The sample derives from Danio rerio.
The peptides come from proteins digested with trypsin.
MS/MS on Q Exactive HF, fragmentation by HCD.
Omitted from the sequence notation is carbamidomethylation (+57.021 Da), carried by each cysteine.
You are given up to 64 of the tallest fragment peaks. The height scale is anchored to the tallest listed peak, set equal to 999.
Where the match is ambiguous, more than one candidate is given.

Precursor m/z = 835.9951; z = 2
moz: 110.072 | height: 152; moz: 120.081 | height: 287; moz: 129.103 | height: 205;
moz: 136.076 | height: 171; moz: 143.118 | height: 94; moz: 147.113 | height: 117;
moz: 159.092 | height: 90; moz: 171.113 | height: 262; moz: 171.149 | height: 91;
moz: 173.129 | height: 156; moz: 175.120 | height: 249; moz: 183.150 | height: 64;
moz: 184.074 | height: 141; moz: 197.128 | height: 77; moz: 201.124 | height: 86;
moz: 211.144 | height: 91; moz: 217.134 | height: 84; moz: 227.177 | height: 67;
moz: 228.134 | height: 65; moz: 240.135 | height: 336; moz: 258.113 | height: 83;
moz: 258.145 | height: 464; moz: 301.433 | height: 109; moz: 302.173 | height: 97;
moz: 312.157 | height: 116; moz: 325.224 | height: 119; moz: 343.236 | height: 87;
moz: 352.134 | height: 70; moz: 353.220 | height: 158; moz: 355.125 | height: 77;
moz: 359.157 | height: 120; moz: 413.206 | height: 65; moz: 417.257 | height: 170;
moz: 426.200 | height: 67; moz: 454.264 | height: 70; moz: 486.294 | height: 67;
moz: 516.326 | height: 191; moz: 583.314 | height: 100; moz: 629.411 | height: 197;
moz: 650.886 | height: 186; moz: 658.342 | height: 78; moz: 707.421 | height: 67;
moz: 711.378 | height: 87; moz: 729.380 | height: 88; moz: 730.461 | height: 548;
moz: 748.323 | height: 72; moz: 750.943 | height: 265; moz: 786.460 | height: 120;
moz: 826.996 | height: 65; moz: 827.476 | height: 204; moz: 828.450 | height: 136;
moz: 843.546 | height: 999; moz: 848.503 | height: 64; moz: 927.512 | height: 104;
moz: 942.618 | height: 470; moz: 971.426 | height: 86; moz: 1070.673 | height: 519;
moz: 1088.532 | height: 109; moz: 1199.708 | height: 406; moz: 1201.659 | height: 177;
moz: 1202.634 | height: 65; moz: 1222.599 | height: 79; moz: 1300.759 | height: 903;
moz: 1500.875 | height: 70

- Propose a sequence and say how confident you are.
  #1 VASITEQVLTLVNKR, 0.99

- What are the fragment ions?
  [(843.546, "y7"), (1300.759, "y11"), (730.461, "y6"), (1070.673, "y9"), (942.618, "y8"), (258.145, "b3"), (1199.708, "y10"), (240.135, "b3-H2O"), (750.943, "y13²⁺"), (171.113, "b2"), (175.120, "y1"), (827.476, "p-NH3²⁺"), (629.411, "y5"), (516.326, "y4"), (650.886, "y11²⁺"), (417.257, "y3"), (353.220, "b4-H2O"), (173.129, "int SI-CO"), (828.450, "b8"), (359.157, "int TEQ"), (786.460, "y14²⁺"), (583.314, "b6-H2O"), (302.173, "int SIT"), (143.118, "a2"), (729.380, "b7"), (711.378, "b7-H2O"), (201.124, "int SI"), (454.264, "b5-H2O"), (1500.875, "y13"), (707.421, "y12²⁺"), (826.996, "p-H2O²⁺"), (228.134, "int QV")]

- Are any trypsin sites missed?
  1, on the C-terminal side of K14.

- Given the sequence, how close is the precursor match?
  Calculated m/z: 835.9936; error: +1.8 ppm.

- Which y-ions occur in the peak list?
  y1, y3, y4, y5, y6, y7, y8, y9, y10, y11, y12, y13 and y14.